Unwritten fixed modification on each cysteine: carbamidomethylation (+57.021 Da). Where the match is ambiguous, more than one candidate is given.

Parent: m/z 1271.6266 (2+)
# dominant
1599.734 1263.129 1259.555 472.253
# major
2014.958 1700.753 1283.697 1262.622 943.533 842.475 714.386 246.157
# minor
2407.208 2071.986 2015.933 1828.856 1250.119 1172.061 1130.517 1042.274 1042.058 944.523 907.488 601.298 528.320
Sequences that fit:
#1 KATQVGEKTPKDESANQEEPEAR - 90%
Calculated monoisotopic mass: 2541.2307 Da
Mass error: +3.1 ppm
Share of listed intensity explained: 86%
Backbone bonds with an ion: 10 of 22
From protein: Vasodilator-stimulated phosphoprotein (VASP, P50552)
Location: 276-298
Organism: Homo sapiens
Precursor neutral mass: 2541.239 Da
Stretches of unproven order: K1-A2, T3-V5, G6-E7, P10-D12, S14-E18, P20-E21, A22-R23
Assigned peaks:
246.157 y(2)
472.253 y(4)
528.320 b(5)
601.298 y(5)
714.386 b(7)
842.475 b(8)
943.533 b(9)
1130.517 y(10)
1172.061 y(21)²⁺
1259.555 y(11)
1262.622 precursor-H2O²⁺
1263.129 precursor-NH3²⁺
1283.697 b(12)
1599.734 y(14)
1700.753 y(15)
1828.856 y(16)
2014.958 y(18)

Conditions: Species: Homo sapiens. Conditions of this sample: strain: HEK293; material: immunoprecipitated Myc-VASP gel band; genotype: overexpression of Myc-tagged human VASP; treatment: MG-132; dose: 10 µM; time: 1 h; extract: Myc immunoprecipitation. Peptides were generated by digestion with trypsin. How were the spectra acquired? On Q Exactive HF, using HCD.